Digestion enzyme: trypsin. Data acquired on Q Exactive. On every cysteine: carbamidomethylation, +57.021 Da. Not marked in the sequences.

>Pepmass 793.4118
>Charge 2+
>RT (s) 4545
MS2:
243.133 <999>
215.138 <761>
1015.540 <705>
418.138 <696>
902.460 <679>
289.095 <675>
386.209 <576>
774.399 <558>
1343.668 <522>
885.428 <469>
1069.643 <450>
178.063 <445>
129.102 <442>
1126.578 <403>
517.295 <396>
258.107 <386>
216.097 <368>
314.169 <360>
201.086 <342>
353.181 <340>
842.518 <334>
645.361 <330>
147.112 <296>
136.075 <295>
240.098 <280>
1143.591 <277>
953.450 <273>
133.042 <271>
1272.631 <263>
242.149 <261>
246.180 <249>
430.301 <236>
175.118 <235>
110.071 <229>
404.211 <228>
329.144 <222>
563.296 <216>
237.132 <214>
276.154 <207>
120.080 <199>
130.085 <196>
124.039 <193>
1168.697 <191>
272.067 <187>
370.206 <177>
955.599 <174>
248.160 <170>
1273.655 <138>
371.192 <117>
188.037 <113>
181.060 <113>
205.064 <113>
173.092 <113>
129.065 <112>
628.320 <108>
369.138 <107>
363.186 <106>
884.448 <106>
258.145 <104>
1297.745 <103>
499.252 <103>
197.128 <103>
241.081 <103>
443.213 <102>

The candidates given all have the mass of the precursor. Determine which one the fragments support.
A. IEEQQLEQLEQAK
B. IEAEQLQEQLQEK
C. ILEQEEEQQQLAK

B, i.e. IEAEQLQEQLQEK.

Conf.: 0.90
Labelled peaks: 147.112: y1, 276.154: y2, 404.211: y3, 517.295: y4, 645.361: y5, 774.399: y6, 902.460: y7, 1015.540: y8, 1143.591: y9, 1272.631: y10, 1343.668: y11, 243.133: b2, 314.169: b3, 443.213: b4, 129.102: y1-H2O, 130.085: y1-NH3, 258.145: y2-H2O, 386.209: y3-H2O, 628.320: y5-NH3, 884.448: y7-H2O, 885.428: y7-NH3, 1126.578: y9-NH3, 563.296: y9-H2O(2+), 215.138: a2, 173.092: internal EA-CO, 201.086: internal EA, 240.098: internal EQ-H2O, 242.149: internal QL, 258.107: internal EQ, 329.144: internal AEQ, 353.181: internal EQL-H2O, 370.206: internal QLQ, 371.192: internal EQL, 499.252: internal EQLQ